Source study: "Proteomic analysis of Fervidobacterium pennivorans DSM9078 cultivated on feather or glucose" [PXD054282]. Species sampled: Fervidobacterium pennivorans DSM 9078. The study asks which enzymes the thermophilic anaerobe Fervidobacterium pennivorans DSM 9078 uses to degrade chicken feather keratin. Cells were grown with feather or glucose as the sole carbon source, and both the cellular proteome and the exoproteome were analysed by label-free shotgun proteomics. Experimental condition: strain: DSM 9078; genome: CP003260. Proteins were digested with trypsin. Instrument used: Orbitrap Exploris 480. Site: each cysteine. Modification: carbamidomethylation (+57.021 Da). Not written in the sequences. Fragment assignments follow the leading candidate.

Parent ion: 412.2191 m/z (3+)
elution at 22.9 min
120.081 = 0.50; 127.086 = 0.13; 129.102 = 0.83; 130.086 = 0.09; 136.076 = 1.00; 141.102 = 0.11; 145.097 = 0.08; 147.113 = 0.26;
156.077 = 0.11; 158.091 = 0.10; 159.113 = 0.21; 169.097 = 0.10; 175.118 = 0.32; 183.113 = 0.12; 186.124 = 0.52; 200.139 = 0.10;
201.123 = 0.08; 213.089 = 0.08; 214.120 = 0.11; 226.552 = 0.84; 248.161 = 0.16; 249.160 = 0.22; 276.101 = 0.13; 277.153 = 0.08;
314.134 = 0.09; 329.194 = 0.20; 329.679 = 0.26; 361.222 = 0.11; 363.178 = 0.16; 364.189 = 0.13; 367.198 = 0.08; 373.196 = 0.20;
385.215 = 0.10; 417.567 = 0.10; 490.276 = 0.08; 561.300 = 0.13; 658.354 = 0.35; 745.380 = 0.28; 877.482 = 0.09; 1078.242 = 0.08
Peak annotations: 147.113 = y1, 561.300 = y4, 658.354 = y5, 329.679 = y5 2+, 745.380 = y6, 373.196 = y6 2+, 214.120 = b2, 129.102 = y1-H2O, 130.086 = y1-NH3, 364.189 = y6-H2O 2+, 186.124 = a2, 314.134 = int(SPE), 136.076 = immonium Y
Top hit: NVYLSPEERK
ID confidence: 99%
Modified residues: none
Elemental formula: C54H87N15O18
Calculated monoisotopic mass: 1233.6354 Da
Precursor mass error: +0.1 ppm
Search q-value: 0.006
Protein: Pantothenate synthetase (panC, H9UED8)
Residues: 188-197
Protein's organism: Fervidobacterium pennivorans
Measured neutral mass: 1233.635 Da